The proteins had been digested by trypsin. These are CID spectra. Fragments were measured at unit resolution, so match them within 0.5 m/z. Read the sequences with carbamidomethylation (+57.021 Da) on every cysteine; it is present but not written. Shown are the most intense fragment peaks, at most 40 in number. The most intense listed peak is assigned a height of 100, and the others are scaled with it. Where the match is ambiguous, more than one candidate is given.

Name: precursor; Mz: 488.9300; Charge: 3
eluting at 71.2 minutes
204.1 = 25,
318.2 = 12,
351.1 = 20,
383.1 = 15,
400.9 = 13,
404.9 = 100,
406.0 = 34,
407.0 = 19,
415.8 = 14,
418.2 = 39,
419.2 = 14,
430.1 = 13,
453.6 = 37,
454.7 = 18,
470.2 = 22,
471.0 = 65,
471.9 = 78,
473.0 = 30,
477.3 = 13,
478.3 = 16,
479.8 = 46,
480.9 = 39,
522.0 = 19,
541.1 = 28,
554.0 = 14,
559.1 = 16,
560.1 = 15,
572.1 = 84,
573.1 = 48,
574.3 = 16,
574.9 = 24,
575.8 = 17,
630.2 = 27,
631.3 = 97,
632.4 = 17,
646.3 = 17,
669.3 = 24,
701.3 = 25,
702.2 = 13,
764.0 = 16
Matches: {"MVGYALEAAEILGK": "high"}
Error: -0.8 ppm
Intensity explained: 31%
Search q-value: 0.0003
Precursor neutral mass: 1463.768 Da
Order not shown by the fragments: M1-A5, G13-K14
Annotated peaks: 204.1 y2 | 430.1 y4 | 559.1 y5 | 630.2 y6 | 701.3 y7 | 351.1 y7^2 | 415.8 y8^2 | 522.0 b5 | 418.2 b8^2 | 453.6 b9^2 | 574.9 b11^2 | 631.3 b12^2 | 702.2 y7+i